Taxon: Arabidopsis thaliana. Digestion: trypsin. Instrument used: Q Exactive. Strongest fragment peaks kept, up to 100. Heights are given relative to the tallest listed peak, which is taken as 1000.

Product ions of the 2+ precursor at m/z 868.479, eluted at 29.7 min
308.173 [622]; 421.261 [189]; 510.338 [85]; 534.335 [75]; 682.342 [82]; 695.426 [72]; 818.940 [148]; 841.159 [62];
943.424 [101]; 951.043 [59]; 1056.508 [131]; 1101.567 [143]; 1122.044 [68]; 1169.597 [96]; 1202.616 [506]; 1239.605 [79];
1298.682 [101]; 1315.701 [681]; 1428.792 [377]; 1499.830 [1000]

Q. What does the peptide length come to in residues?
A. Length: 15 residues.

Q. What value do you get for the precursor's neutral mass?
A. Evaluating 2 × (m/z − 1.00728) gives 1734.943 Da.

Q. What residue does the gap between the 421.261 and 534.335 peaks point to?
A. Difference 113.074, in line with leucine or isoleucine (L/I) (residue mass 113.084).

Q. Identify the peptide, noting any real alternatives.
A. VHAILTYNEANHLIK, 0.99

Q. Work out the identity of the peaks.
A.
y4: 510.34
y6: 695.43
y9: 1101.57
y10: 1202.62
y11: 1315.70
y12: 1428.79
y13: 1499.83
y14++: 818.94
b3: 308.17
b4: 421.26
b5: 534.34
b12++: 682.34
y11-NH3: 1298.68